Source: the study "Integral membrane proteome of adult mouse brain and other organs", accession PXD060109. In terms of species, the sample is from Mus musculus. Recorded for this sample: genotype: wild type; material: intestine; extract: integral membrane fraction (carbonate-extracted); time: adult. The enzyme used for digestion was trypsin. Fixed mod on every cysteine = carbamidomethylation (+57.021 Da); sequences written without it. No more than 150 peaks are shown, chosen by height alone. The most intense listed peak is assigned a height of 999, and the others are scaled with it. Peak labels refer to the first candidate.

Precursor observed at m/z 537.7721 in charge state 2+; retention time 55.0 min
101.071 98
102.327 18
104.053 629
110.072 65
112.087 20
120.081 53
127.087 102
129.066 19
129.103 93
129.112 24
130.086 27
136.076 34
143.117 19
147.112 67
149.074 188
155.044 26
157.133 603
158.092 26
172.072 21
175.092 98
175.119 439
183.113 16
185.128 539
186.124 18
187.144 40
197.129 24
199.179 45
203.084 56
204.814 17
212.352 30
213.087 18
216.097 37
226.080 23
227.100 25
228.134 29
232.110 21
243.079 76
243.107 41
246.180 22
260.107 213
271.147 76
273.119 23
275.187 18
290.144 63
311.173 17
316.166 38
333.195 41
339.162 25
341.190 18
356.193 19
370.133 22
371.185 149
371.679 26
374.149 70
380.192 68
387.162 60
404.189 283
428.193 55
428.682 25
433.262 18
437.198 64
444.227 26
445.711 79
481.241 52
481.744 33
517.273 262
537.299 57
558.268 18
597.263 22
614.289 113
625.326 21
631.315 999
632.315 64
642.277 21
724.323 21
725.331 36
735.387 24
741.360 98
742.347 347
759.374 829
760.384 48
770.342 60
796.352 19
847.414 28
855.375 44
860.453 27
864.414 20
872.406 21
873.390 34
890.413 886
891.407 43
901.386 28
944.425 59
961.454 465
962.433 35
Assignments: [(631.315, "y5"), (890.413, "y7"), (759.374, "y6"), (104.053, "imm. M"), (157.133, "a2"), (185.128, "b2"), (961.454, "y8"), (175.119, "y1"), (742.347, "y6-NH3"), (404.189, "y3"), (517.273, "y4"), (260.107, "internal MQ"), (371.185, "y6-H2O++"), (614.289, "y5-NH3"), (175.092, "internal AM-CO"), (101.071, "imm. Q"), (741.360, "y6-H2O"), (445.711, "y7++"), (374.149, "internal MQN"), (380.192, "y6++"), (437.198, "y7-NH3++"), (632.315, "y5 iso1"), (290.144, "y2"), (387.162, "y3-NH3"), (944.425, "y8-NH3"), (203.084, "internal AM"), (760.384, "y6 iso1"), (243.107, "internal QN"), (316.166, "b3"), (873.390, "y7-NH3"), (228.134, "internal NL"), (158.092, "y1-NH3"), (371.679, "y6-NH3++"), (444.227, "b4"), (129.112, "imm. R"), (273.119, "y2-NH3"), (232.110, "internal MQ-CO"), (872.406, "y7-H2O"), (112.087, "imm. R-NH3"), (356.193, "internal QNL"), (558.268, "b5")]
First choice: LAMQNLNDR (99%)
Monoisotopic mass: 1073.5288 Da; Bonds covered: 8 of 8; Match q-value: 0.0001; Source protein: Keratin, type I cytoskeletal 20 (Krt20, Q9D312); Location: 79-87; Organism: Mus musculus; Order not fixed by the main ion series: none